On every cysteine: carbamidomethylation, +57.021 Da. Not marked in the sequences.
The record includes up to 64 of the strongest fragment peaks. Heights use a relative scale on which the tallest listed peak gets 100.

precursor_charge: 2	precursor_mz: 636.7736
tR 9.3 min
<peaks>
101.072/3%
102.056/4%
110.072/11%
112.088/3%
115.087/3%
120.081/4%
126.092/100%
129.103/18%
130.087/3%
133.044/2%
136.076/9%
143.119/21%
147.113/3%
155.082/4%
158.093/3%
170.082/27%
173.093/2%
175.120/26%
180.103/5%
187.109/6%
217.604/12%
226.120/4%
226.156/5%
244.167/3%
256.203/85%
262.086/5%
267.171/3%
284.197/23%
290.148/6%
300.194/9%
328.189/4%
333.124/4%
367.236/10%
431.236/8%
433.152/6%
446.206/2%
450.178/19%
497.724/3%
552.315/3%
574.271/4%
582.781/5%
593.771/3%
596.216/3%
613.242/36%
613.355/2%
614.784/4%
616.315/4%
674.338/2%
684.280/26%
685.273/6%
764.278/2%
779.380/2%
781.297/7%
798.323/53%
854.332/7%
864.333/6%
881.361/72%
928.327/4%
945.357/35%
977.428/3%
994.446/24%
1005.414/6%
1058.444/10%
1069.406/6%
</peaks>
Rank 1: K[Malonyl]LM[Oxidation]NAYCDR (0.99)
Calculated mass: 1271.5275 Da; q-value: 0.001
Peak identities: y1 +R (175.12), y2 +D (290.15), y3 +C (450.18), y4 +Y (613.24), y5 +A (684.28), y6 +N (798.32), y7 +M[Oxidation] (945.36), y8 +L (1058.44), b2 +K[Malonyl]L (328.19), y1-NH3 (158.09), y3-NH3 (433.15), y4-NH3 (596.22), y6-NH3 (781.30), y7-CH4SO (881.36), y7-NH3 (928.33), y8-CH4SO (994.45), a1 (187.11), a2 (300.19), int(M[Oxidation]NA) (333.12), int(LM[Oxidation]NA) (446.21), imm R-NH3 (112.09), imm C(cam) (133.04), imm Y (136.08), y5+i (685.27)

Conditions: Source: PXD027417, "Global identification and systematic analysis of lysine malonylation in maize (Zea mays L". The specimen is from Zea mays. Qualitative survey of lysine malonylation in maize young leaves. Leaf protein pooled from three plants was digested, fractionated and enriched with an anti-malonyllysine antibody, then analysed by LC-MS/MS to map malonylation sites; there is no comparison between conditions. Digestion: trypsin. Acquired on Q Exactive Plus with HCD.